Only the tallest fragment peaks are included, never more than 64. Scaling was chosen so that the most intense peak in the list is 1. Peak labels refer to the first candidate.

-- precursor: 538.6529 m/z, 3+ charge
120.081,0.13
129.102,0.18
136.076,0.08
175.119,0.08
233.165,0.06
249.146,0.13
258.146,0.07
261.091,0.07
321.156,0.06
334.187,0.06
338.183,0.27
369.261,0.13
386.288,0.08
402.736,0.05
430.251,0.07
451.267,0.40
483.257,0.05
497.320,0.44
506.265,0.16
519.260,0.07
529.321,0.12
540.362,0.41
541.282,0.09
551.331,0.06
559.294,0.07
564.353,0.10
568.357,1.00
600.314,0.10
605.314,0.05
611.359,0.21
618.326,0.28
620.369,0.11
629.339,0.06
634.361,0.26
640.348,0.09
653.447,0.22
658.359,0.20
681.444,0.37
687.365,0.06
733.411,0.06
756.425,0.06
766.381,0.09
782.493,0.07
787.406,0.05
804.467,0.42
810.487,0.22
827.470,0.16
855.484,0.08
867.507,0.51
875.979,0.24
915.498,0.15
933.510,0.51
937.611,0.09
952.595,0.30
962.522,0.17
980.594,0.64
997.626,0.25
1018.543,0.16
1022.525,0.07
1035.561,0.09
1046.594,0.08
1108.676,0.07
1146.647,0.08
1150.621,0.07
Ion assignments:
506.265,y4
634.361,y5
804.467,y7
402.736,y7++
933.510,y8
1046.594,y9
369.261,b3
497.320,b4
568.357,b5
681.444,b6
810.487,b7
867.507,b8
980.594,b9
1108.676,b10
620.369,b11++
129.102,y1-H2O
258.146,y2-H2O
915.498,y8-H2O
120.081,b2-NH3++
551.331,b5-NH3
611.359,b11-H2O++
540.362,a5
653.447,a6
782.493,a7
952.595,a9
430.251,internal GLKM
Candidate sequences:
  RVLQALEGLKMVEK (confidence 99%)
Modifications: none; Molecular formula: C71H128N20O20S; Monoisotopic mass: 1612.9334 Da; Error: +2.1 ppm; Share of listed intensity explained: 61%; Bonds covered: 9 of 13; From protein: Small ribosomal subunit protein eS19 (Rps19, Q9CZX8); Location: 102-115; Organism: Mus musculus; Observed mass: 1612.937 Da

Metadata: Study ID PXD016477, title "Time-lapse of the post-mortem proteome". The sample was prepared from Mus musculus. Recorded for this sample: strain: CBB6F1; material: mandible (dentary); genotype: wild type; treatment: post-mortem at 21 °C; time: 24 h post-mortem. Digestion was done with trypsin. MS instrument: Q Exactive.